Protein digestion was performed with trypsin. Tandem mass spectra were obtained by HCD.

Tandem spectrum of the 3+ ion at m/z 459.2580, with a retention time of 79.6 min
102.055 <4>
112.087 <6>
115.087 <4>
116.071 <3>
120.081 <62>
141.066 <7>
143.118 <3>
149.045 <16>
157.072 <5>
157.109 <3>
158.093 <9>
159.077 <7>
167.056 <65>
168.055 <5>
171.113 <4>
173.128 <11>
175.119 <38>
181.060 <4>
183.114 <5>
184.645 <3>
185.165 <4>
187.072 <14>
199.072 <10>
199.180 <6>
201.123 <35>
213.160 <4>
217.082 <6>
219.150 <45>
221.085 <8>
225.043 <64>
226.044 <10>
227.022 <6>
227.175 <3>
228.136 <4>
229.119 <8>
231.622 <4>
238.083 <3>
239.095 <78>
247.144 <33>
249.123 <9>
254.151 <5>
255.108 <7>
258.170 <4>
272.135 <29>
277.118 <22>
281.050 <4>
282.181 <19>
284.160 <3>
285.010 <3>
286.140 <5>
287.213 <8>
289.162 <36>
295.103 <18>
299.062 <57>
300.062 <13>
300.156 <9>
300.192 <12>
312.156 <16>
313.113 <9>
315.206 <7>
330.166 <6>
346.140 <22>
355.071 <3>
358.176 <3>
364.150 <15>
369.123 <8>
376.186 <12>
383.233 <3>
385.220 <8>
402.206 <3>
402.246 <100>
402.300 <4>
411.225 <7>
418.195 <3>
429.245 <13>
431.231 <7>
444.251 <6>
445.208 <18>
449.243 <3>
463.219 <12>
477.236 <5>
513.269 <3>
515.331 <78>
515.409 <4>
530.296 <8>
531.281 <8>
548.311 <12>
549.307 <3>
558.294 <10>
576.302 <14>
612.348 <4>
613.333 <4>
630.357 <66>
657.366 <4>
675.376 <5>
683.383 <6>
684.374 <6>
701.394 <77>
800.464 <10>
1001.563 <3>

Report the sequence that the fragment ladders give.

Neutral precursor mass: 1374.752 Da, from m/z 459.2580 at charge 3+.

Stepping through the y ions from the C-terminus, beginning from water plus a proton (19.018):
y1 175.119: +156.101 = R
y2 289.162: +114.043 = N
y3 402.246: +113.084 = L/I
y4 515.331: +113.085 = L/I
y5 630.357: +115.026 = D
y6 701.394: +71.037 = A
y7 800.464: +99.070 = V
Step from the last y ion to MH+: 575.30 = residues not identified by this step

We read the b series from the N-terminus, starting from a proton (1.007):
b2 247.144: +246.137 = a gap that fits F + V (order open)
b3 376.186: +129.042 = E
b4 463.219: +87.033 = S
b5 576.302: +113.083 = L/I
b6 675.376: +99.074 = V

Together the steps give [246.137 Da]ESLVADLLNR, with each open stretch written as its mass. Leu and Ile weigh the same, so both are written L.

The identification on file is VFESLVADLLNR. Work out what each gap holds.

246.137: VF, 246.137 by calculation
The peptide's calculated mass is 1374.751 Da.

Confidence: 0.99
Assignments:
102.055 → Imm-E
112.087 → Imm-R-NH3
120.081 → Imm-F
143.118 → int(VA-CO)
157.109 → y(1)-H2O
158.093 → y(1)-NH3
159.077 → int(AD-CO)
171.113 → int(VA)
173.128 → int(SL-CO)
175.119 → y(1)
183.114 → int(SL-H2O)
185.165 → int(LV-CO)
187.072 → int(AD)
199.072 → int(ES-H2O)
199.180 → int(LL-CO)
201.123 → int(SL)
213.160 → int(LV)
217.082 → int(ES)
219.150 → a(2)
227.175 → int(LL)
228.136 → int(LN)
229.119 → int(DL)
247.144 → b(2)
249.123 → int(FE-CO)
258.170 → y(4)(2+)
272.135 → y(2)-NH3
277.118 → int(FE)
282.181 → int(SLV-H2O)
286.140 → int(VAD)
289.162 → y(2)
300.156 → int(ADL)
300.192 → int(SLV)
312.156 → int(ESL-H2O)
330.166 → int(ESL)
346.140 → int(FES-H2O)
358.176 → b(3)-H2O
364.150 → int(FES)
376.186 → b(3)
385.220 → y(3)-NH3
402.246 → y(3)
445.208 → b(4)-H2O
463.219 → b(4)
477.236 → int(FESL)
515.331 → y(4)
548.311 → a(5)
558.294 → b(5)-H2O
576.302 → b(5)
612.348 → y(5)-H2O
613.333 → y(5)-NH3
630.357 → y(5)
657.366 → b(6)-H2O
675.376 → b(6)
683.383 → y(6)-H2O
684.374 → y(6)-NH3
701.394 → y(6)
800.464 → y(7)